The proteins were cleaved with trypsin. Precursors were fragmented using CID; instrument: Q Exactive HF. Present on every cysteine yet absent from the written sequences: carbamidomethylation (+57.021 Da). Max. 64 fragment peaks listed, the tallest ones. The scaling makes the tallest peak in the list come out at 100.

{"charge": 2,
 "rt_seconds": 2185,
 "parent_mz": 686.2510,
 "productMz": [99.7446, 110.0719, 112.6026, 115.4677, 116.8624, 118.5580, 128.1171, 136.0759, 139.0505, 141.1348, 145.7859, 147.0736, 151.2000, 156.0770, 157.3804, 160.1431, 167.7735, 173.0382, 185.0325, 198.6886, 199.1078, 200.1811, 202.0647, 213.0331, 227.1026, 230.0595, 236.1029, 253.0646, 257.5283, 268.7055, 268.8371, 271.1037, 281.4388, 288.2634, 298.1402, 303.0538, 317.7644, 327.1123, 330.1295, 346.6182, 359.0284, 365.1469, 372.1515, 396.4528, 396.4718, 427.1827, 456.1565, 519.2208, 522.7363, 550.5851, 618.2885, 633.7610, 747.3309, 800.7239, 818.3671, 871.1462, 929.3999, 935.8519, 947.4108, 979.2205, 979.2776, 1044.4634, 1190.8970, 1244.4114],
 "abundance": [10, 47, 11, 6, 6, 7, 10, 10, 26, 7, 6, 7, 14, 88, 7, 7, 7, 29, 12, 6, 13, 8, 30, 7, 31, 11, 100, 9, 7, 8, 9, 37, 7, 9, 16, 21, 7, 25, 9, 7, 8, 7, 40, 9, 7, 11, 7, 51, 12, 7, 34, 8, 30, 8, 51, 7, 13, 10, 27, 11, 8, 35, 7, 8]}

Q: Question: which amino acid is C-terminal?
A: Residue: histidine (H).

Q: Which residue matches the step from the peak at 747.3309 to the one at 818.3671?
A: The observed gap, 71.0362, agrees with the residue mass of alanine (A), 71.0371.

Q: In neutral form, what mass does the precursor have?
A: 1370.487 Da, from (m/z − 1.00728) × 2.

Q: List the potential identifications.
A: S[Phospho]CPEAEVFTDH
Match probability: 0.99

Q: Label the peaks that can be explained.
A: 110.0719 [immonium H]; 156.0770 [y1]; 199.1078 [internal-PE-28]; 227.1026 [internal-PE]; 230.0595 [b2-98]; 271.1037 [y2]; 298.1402 [internal-PEA]; 327.1123 [b3-98]; 330.1295 [internal-EAE]; 372.1515 [y3]; 427.1827 [internal-PEAE]; 456.1565 [b4-98]; 519.2208 [y4]; 522.7363 [y9^2]; 618.2885 [y5]; 747.3309 [y6]; 818.3671 [y7]; 929.3999 [y8-18]; 947.4108 [y8]; 1044.4634 [y9]

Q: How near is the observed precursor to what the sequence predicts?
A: Error in ppm: +1.8 (calculated m/z 686.2498).

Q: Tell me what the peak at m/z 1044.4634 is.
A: The peak at m/z 1044.4634 is assigned to y9, which represents the last 9 residues (PEAEVFTDH), charge 1+.

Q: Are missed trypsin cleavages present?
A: Zero.

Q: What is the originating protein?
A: Isoform 4 of Band 4.1-like protein 5 (EPB41L5, Q9HCM4-4), residues 677 to 687.